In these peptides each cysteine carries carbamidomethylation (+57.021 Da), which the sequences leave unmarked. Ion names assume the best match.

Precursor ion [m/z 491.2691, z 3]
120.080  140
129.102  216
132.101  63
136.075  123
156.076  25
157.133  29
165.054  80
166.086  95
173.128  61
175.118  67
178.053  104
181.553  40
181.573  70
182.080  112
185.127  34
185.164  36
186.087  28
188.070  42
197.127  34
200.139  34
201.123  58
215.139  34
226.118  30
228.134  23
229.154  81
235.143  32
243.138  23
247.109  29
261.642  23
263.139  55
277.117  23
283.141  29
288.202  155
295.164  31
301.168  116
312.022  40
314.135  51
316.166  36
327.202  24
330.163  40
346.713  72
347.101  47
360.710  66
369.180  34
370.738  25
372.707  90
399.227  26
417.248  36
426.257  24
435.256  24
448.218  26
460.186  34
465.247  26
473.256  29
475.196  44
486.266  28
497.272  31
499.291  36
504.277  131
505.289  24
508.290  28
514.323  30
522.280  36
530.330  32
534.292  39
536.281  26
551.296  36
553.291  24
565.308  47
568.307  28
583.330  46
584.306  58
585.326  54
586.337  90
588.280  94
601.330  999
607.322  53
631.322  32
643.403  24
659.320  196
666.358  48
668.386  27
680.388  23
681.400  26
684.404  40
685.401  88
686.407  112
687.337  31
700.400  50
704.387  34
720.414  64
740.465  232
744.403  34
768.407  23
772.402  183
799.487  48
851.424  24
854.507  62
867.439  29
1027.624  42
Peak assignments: 601.330 -> y(5) | 659.320 -> b(6) | 772.402 -> b(7) | 288.202 -> y(2) | 504.277 -> y(4) | 301.168 -> y(5)++ | 175.118 -> y(1) | 584.306 -> y(5)-NH3 | 314.135 -> int. PSE | 700.400 -> y(6) | 347.101 -> int. ADC | 475.196 -> int. KADC | 330.163 -> b(6)++ | 499.291 -> b(5) | 417.248 -> y(3) | 185.127 -> b(2) | 460.186 -> int. ADCL | 744.403 -> a(7) | 631.322 -> a(6) | 157.133 -> a(2) | 486.266 -> y(4)-H2O
Top hit: IAKADCLVPSEIR (high, 99%)
Precursor mass error: -0.7 ppm | Matched intensity: 37% | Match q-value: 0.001 | Measured neutral mass: 1470.785 Da | Residues whose order the peaks leave open: I1-A2, K3-D5

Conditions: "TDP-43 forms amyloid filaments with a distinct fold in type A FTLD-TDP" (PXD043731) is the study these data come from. Species of origin: Homo sapiens. Protease for the digest: chymotrypsin. Acquired on Orbitrap Eclipse with HCD.